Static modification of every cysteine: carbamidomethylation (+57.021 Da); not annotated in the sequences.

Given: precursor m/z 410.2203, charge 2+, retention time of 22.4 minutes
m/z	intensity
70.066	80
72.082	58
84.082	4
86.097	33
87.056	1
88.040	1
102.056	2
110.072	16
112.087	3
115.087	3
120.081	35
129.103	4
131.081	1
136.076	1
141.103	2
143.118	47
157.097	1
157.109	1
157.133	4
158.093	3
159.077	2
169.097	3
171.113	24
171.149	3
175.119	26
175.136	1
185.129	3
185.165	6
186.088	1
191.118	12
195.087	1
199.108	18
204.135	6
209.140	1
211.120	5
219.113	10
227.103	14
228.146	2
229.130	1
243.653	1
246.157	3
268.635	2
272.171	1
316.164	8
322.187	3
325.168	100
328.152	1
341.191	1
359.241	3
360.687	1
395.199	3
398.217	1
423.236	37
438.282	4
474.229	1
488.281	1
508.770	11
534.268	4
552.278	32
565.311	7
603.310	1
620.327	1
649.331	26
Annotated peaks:
175.119: y1
322.187: y2
423.236: y3
552.278: y4
649.331: y5
325.168: y5 2+
360.687: y6 2+
171.113: b2
157.109: y1-H2O
158.093: y1-NH3
534.268: y4-H2O
316.164: y5-H2O 2+
143.118: a2
141.103: internal AP-CO
169.097: internal AP
199.108: internal PE-CO
227.103: internal PE
328.152: internal PET
70.066: immonium P
72.082: immonium V
102.056: immonium E
112.087: immonium R-NH3
120.081: immonium F
Suggested sequence: VAPETFR
Match probability: 99%
Elemental formula: C37H58N10O11 | Monoisotopic mass: 818.4287 Da | Taxon: Frankia alni | Neutral mass: 818.426 Da | Residues whose order the peaks leave open: none

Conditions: The sample comes from Frankia alni ACN14a. The sample: strain: ACN14a. Digestion protease: trypsin. Instrument of acquisition: Q Exactive.